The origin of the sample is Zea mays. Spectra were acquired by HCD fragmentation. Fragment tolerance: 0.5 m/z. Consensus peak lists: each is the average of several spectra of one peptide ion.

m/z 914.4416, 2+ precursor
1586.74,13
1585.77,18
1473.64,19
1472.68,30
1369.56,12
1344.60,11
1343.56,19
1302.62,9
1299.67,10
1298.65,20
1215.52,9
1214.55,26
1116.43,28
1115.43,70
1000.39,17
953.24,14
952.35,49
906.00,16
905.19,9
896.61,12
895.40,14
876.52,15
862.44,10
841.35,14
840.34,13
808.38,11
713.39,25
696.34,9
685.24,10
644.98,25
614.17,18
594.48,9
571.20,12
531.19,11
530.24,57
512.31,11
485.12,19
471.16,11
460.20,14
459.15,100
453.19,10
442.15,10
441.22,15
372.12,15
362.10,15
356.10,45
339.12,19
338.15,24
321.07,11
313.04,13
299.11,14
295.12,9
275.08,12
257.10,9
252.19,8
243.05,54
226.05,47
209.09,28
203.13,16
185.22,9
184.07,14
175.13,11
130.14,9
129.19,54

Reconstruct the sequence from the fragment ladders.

Converting the precursor at m/z 914.4416 (2+) to neutral mass gives 1826.869 Da.

With water plus a proton (19.018) as the starting point, the y ladder from the C-terminus reads:
y2 275.08: +256.06 = possibly K/Q + K/Q
y3 362.10: +87.02 = S
y4 459.15: +97.05 = P
y5 530.24: +71.09 = A
y7 808.38: +278.14 = possibly D + Y, or F + M, or M + M(+15.99) (order not shown)
y8 895.40: +87.02 = S
y9 952.35: +56.95 = G
y10 1115.43: +163.08 = Y
y11 1214.55: +99.12 = V
y12 1343.56: +129.01 = E
y13 1472.68: +129.12 = E
y14 1585.77: +113.09 = L/I
Between the last y ion and the whole peptide (MH+): 242.11 = possibly E + L/I, or K/Q + N (order not shown)

b fragments, read from the N-terminus, starting with one proton (1.007):
b2 243.05: +242.04 = possibly E + L/I, or K/Q + N (order not shown)
b3 356.10: +113.05 = L/I
b4 485.12: +129.02 = E
b5 614.17: +129.05 = E
b6 713.39: +99.22 = V
b7 876.52: +163.13 = Y
b? 1298.65: +422.13 = a gap that this step does not resolve
b? 1369.56: +70.91 = A

Sequence with mass gaps: <242.04>LEEVYGS<278.14>APS<256.06>. L is written for L/I.

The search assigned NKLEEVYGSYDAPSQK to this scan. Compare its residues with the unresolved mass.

242.04 = NK (calculated 242.138)
278.14 = YD (calculated 278.090)
256.06 = QK (calculated 256.154)
Peptide mass: 1826.869 Da (calculated).

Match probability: 99%
Identified fragments: 459.15 is y4 | 1115.43 is y10 | 530.24 is y5 | 129.19 is y1-H2O or y2-H2O++ | 243.05 is b2 | 952.35 is y9 | 226.05 is b2-NH3 | 356.10 is b3 | 1472.68 is y13 | 1116.43 is y10 isotope | 1214.55 is y11 | 713.39 is b6 | 338.15 is b3-H2O | 1298.65 is b11 | 1343.56 is y12 | 1473.64 is y13 isotope | 485.12 is b4 | 614.17 is b5 | 1585.77 is y14 | 362.10 is y3 | 441.22 is y4-H2O | 876.52 is b7 | 460.20 is y4 isotope | 841.35 is b15++ | 895.40 is y8 | 953.24 is y9 isotope | 1586.74 is y14 isotope | 1369.56 is b12 | 275.08 is y2 | 1344.60 is y12 isotope | 531.19 is y5 isotope | 808.38 is y7 | 512.31 is y5-H2O | 1299.67 is b11 isotope | 685.24 is a6 or b12++ | 1215.52 is y11 isotope | 905.19 is precursor-H2O++ | 257.10 is y2-H2O | 696.34 is b6-NH3